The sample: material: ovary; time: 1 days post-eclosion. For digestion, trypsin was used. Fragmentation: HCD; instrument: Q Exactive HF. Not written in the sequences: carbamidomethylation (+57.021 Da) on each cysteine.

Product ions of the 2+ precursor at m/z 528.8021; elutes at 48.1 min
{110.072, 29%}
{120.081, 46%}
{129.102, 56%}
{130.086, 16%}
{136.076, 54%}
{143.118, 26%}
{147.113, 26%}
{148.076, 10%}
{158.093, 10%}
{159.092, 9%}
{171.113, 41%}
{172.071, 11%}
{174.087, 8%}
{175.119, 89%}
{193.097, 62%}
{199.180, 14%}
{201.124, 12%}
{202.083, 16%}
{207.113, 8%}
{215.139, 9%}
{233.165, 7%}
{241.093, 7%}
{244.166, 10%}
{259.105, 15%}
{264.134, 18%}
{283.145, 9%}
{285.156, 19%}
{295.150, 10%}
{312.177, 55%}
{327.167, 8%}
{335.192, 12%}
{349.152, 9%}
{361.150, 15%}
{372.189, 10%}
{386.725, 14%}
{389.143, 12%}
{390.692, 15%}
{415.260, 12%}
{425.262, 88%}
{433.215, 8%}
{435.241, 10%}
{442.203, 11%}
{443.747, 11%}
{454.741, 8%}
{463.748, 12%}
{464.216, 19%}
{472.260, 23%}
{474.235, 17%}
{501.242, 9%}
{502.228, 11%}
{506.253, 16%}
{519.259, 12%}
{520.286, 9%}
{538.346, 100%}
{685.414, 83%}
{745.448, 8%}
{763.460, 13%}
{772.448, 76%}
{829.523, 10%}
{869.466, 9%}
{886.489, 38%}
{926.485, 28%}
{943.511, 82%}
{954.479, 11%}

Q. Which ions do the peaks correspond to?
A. y_1 +R at 175.119, y_2 +H at 312.177, y_3 +L at 425.262, y_4 +I at 538.346, y_5 +F at 685.414, y_6 +S at 772.448, y_6++ at 386.725, y_7 +N at 886.489, y_7++ at 443.747, y_8 +G at 943.511, y_8++ at 472.260, b_2 +LG at 171.113, b_3 +N at 285.156, b_4 +S at 372.189, b_5 +F at 519.259, y_1-NH3 at 158.093, y_2-NH3 at 295.150, y_7-NH3 at 869.466, y_8-NH3 at 926.485, y_8-NH3++ at 463.748, b_5-H2O at 501.242, b_5-NH3 at 502.228, a_2 at 143.118, precursor-NH3++ at 520.286, internal GN at 172.071, internal NS-CO at 174.087, internal NS at 202.083, internal GNS-H2O at 241.093, internal GNS at 259.105, internal NSF at 349.152, H immonium at 110.072, F immonium at 120.081

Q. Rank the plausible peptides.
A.
  LGNSFILHR | 0.99

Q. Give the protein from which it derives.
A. Phenoloxidase-activating factor 2 (GEV33_014637, A0A8J6GXX1), residues 356 to 364 (not unique: other genes encoding it, 2).

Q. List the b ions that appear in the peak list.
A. b2, b3, b4 and b5.

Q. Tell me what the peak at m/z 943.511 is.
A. At m/z 943.511 the ion is y_8, which denotes the last 8 residues (GNSFILHR), charge 1+.